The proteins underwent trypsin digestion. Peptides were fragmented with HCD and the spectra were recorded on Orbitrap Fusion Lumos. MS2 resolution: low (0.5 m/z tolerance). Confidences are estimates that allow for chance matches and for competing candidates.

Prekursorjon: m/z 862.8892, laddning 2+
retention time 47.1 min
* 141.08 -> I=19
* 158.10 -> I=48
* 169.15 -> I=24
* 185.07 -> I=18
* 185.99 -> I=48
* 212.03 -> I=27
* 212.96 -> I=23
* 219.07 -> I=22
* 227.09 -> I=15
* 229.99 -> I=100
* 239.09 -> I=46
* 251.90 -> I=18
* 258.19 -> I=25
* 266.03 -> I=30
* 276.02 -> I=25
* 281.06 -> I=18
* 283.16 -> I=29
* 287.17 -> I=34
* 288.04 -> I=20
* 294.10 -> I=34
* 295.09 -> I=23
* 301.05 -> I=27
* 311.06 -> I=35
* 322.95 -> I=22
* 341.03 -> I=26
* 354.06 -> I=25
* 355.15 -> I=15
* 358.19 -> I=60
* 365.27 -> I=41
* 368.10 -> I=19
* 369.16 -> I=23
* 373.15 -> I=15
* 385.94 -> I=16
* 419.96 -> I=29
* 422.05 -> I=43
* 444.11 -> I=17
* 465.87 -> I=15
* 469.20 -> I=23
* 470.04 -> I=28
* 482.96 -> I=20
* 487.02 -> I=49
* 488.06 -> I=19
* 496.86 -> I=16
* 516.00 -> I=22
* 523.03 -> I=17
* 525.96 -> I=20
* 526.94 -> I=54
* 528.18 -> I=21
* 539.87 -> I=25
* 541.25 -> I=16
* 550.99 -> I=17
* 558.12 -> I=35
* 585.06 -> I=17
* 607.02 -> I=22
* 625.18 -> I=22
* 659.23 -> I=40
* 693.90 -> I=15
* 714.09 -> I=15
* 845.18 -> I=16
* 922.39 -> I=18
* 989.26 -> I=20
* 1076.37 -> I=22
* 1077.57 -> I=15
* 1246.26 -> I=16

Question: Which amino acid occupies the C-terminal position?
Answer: Lysine (K).

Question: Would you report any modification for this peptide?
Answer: Yes, it bears oxidation on M16.

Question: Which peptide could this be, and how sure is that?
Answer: NANDGISMAQTAEGAM[Oxidation]K
How sure: confident
Competing matches: -

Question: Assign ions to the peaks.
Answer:
294.10,y2 +M[Oxidation]K
365.27,y3 +A
422.05,y4 +G
550.99,y5 +E
922.39,y9
185.99,b2 +NA
585.06,b6
276.02,y2-H2O
169.15,b2-NH3
283.16,b3-NH3
158.10,a2
444.11,a5

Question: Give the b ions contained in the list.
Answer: b2 and b6.

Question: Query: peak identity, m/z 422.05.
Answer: At m/z 422.05 the ion is y4, which denotes the last 4 residues (GAMK), charge 1+.

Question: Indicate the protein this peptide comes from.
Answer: Flagellin C (flaC, P0C6C5, Vibrio cholerae), residues 67 to 83.

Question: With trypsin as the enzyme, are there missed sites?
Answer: No.